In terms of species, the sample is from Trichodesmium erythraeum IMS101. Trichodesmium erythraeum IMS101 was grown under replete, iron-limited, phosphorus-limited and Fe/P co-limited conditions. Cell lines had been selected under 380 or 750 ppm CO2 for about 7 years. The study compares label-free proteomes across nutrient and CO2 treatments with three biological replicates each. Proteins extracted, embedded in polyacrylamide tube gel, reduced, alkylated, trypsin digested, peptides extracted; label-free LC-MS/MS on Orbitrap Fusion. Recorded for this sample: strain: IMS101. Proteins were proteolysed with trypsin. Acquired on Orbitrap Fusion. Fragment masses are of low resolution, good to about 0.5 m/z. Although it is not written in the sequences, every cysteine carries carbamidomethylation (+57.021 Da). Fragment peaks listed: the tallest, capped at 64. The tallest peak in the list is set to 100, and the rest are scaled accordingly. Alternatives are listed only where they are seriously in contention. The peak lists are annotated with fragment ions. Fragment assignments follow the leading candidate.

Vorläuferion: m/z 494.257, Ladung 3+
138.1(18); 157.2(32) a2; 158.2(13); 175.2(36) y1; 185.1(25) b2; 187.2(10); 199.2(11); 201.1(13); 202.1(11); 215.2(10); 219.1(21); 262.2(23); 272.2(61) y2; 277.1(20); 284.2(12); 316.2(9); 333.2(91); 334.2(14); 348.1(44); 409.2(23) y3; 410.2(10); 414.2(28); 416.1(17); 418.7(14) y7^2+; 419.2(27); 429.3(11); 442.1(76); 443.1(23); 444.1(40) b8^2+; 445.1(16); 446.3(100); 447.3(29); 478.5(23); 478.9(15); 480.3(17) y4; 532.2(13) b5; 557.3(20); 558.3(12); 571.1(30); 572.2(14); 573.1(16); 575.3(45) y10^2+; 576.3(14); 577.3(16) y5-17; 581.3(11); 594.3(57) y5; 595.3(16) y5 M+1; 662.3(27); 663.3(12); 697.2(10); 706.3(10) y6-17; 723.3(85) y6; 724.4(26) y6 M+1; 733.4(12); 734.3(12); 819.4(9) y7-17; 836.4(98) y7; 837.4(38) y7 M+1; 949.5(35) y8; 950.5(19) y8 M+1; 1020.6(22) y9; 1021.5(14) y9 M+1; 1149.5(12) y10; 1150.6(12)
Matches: {"IAM(+15.99)EAILENAHPR": 0.99}
Modifications: oxidation on M3 | Formula: C63H105N19O20S | Explained intensity: 46% | Bond coverage: 11 of 12 | Protein: Methyltransferase type 11 (Tery_4441, Q10WE6) | Precursor neutral mass: 1479.749 Da | Residues the ladder does not order: I1-A2